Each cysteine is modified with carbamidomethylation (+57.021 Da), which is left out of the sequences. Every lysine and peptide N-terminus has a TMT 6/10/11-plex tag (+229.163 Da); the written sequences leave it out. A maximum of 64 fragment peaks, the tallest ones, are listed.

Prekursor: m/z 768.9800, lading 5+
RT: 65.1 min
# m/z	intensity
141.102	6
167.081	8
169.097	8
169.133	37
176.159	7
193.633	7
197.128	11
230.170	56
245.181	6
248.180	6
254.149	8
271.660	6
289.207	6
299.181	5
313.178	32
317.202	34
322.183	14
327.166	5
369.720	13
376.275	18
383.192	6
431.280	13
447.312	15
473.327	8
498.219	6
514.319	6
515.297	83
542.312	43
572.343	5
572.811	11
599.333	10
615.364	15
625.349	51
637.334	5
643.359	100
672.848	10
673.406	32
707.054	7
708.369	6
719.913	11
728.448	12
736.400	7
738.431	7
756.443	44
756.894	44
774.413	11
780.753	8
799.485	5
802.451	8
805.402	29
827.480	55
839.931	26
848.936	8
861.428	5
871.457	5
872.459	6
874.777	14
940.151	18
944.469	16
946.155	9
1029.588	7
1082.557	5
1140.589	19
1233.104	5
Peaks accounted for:
* 376.275 = y1 +K
* 447.312 = y2 +A
* 673.406 = y4 +PE
* 802.451 = y5 +E
* 1029.588 = y7 +AR
* 515.297 = y7^2
* 572.811 = y8^2 +D
* 637.334 = y9^2 +E
* 672.848 = y10^2 +A
* 708.369 = y11^2 +A
* 756.894 = y12^2 +P
* 317.202 = b1 +S
* 542.312 = b3 +PQ
* 643.359 = b4 +T
* 756.443 = b5 +L
* 827.480 = b6 +A
* 839.931 = y14-H3PO4^2
* 625.349 = b4-H2O
* 738.431 = b5-H2O
* 289.207 = a1
* 514.319 = a3
* 615.364 = a4
* 728.448 = a5
* 799.485 = a6
* 141.102 = internal-AP-CO
* 169.097 = internal-AP
* 169.133 = internal-PV-CO
* 197.128 = internal-PV
* 254.149 = internal-PVG
* 327.166 = internal-PQT
* 383.192 = internal-PVGE
* 498.219 = internal-PVGED
* 230.170 = cleaved tag
Putative peptide: SPQTLAPVGEDAMKT[Phospho]PS[Phospho]PAAEDAREPEAK
P(correct): 0.99
Also possible: none in contention
Calculated mass: 3839.8662 Da
Precursor mass error: -0.7 ppm
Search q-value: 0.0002
From protein: Symplekin (SYMPK, Q92797)
Neutral mass: 3839.864 Da

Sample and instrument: This one is from Homo sapiens. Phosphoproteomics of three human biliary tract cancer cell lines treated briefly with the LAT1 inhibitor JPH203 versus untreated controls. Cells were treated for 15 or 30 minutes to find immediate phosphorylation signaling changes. The sample: material: biliary tract cancer cells; strain: KKU-213; time: 30 min; extract: Fe(III)-IMAC phosphopeptide enrichment. The protease used was trypsin. Which instrument? Q Exactive.